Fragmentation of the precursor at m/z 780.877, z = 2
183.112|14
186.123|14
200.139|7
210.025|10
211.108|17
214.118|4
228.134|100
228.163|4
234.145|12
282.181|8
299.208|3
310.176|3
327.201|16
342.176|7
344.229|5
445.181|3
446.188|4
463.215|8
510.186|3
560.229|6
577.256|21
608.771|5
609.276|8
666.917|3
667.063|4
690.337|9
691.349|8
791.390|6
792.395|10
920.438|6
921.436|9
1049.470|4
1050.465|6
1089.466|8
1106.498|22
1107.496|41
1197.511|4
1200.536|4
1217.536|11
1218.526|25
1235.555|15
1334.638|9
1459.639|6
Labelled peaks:
- 228.134: b2
- 1106.498: y10
- 577.256: y5
- 211.108: b2-NH3
- 327.201: b3
- 186.123: internal-NV-CO
- 234.145: y2
- 1217.536: y11-NH3
- 690.337: y6
- 1089.466: y10-NH3
- 463.215: y4
- 609.276: y11-NH3 2+
- 200.139: a2
- 342.176: internal-NVQ
- 920.438: y8
- 560.229: y5-NH3
- 791.390: y7
- 608.771: y11-H2O 2+
- 1049.470: y9
- 214.118: internal-NV
- 446.188: y4-NH3
- 299.208: a3
- 310.176: b3-NH3
Candidate: INVQGEETLNNDSK (confident)
PTMs: none | Cleavages seen: 10 of 13 | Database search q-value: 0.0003 | Observed mass: 1559.739 Da

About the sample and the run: BioID proximity labelling in gametocytes, streptavidin enrichment of biotinylated proteins, then LC-MS/MS proteomics. Enzyme: trypsin. Which fragmentation method? HCD.